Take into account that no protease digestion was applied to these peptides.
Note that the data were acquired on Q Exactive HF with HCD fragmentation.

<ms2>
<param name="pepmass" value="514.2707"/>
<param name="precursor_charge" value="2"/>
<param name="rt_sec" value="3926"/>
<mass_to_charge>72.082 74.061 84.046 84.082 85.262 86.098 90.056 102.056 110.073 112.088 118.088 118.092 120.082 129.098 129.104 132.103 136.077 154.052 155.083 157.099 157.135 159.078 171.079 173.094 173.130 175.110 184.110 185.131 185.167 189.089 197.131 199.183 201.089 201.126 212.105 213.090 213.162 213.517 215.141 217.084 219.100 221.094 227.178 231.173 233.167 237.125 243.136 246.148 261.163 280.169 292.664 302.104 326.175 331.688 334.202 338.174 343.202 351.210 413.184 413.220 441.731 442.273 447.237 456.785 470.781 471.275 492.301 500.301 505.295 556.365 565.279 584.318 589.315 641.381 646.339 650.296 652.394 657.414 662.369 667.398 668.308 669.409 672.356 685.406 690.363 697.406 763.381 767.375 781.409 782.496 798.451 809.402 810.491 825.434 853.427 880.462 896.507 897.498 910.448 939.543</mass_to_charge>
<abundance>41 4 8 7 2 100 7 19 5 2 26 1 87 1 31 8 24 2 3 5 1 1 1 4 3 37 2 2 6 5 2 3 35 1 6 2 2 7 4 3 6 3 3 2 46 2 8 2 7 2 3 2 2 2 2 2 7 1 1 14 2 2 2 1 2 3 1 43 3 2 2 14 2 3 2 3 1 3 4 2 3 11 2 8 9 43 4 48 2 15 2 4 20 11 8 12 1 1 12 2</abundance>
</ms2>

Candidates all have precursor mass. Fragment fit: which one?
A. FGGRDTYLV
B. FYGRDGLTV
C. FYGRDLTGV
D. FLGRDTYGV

(D)

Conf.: confident, 99%
Marked peaks: 72.082 imm(V); 74.061 imm(T); 86.098 imm(L/I); 112.088 imm(R-NH3); 118.088 y1; 120.082 imm(F); 136.077 imm(Y); 157.099 y2-H2O; 175.110 y2; 189.089 int DT-CO; 217.084 int DT; 221.094 int YG; 233.167 a2; 261.163 b2; 338.174 y3; 589.315 b5; 662.369 a6; 672.356 b6-H2O; 690.363 b6; 767.375 y7; 825.434 a7; 853.427 b7; 880.462 y8; 910.448 b8